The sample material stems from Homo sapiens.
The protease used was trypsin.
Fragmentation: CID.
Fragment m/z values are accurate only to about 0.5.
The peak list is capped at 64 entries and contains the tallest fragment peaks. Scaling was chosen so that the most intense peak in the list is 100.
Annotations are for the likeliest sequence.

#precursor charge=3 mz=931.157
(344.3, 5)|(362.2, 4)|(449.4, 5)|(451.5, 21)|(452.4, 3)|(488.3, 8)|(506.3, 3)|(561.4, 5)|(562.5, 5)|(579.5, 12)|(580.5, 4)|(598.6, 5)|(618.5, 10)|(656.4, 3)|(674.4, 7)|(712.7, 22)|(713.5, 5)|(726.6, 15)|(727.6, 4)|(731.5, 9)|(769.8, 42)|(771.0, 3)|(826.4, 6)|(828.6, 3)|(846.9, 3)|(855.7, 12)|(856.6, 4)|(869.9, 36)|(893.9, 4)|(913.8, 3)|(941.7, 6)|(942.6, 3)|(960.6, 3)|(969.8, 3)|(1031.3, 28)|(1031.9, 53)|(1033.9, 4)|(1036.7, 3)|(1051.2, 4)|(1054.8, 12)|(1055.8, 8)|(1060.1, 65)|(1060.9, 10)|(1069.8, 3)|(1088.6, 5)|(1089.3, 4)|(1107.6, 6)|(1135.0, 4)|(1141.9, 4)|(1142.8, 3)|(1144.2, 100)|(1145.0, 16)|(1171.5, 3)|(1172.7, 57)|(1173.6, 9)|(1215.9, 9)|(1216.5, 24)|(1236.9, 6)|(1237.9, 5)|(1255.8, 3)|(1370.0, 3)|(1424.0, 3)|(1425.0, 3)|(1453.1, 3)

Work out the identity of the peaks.
* 344.3 = b3-H2O
* 362.2 = b3
* 449.4 = b4
* 451.5 = y1
* 452.4 = y1 iso1
* 488.3 = b5-H2O
* 506.3 = b5
* 579.5 = y2
* 580.5 = y2 iso1
* 656.4 = b7-H2O
* 674.4 = b7
* 712.7 = y9^2
* 726.6 = y3
* 727.6 = y3 iso1
* 731.5 = b8
* 769.8 = y10^2
* 828.6 = b9
* 855.7 = y4
* 856.6 = y4 iso1
* 869.9 = y12^2
* 941.7 = b10
* 942.6 = b10 iso1
* 1031.3 = y15^2
* 1036.7 = b11-H2O
* 1054.8 = b11
* 1055.8 = b11 iso1
* 1060.1 = y16^2
* 1069.8 = y6
* 1215.9 = y20^2
* 1424.0 = y9
* 1425.0 = y9 iso1

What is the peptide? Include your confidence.
[Acetyl]-ATFSGPAGPILSLNPQEDVEFQK[TMTpro] (99%)

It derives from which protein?
MKI67 FHA domain-interacting nucleolar phosphoprotein (NIFK, Q9BYG3), residues 2 to 24.